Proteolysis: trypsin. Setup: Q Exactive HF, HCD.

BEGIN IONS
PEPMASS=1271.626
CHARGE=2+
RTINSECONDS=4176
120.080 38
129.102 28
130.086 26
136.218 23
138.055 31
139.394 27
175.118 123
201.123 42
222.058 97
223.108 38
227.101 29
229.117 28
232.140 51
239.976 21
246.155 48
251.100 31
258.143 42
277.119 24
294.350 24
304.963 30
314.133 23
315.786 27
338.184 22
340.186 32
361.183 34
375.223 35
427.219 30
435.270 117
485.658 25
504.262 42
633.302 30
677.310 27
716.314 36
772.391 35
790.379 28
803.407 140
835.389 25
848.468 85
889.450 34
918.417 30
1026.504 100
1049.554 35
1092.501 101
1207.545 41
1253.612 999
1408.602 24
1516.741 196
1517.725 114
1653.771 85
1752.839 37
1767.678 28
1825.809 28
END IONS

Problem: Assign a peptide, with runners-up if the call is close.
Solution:
1. SYSPELIVHPVLDSSN(deam)AVEEVEK, 98%

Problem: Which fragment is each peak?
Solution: 129.10 [y1-18], 130.09 [y1-17], 223.11 [a2], 251.10 [b2], 258.14 [y2-18], 314.13 [int(SPE)], 340.19 [int(PEL)], 375.22 [y3], 504.26 [y4], 633.30 [y5], 677.31 [b6], 772.39 [b7-18], 790.38 [b7], 803.41 [y7], 889.45 [b8], 918.42 [y8], 1026.50 [b9], 1092.50 [y10], 1207.55 [y11], 1516.74 [y14], 1653.77 [y15], 1752.84 [y16]

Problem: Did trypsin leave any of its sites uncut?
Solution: None were missed.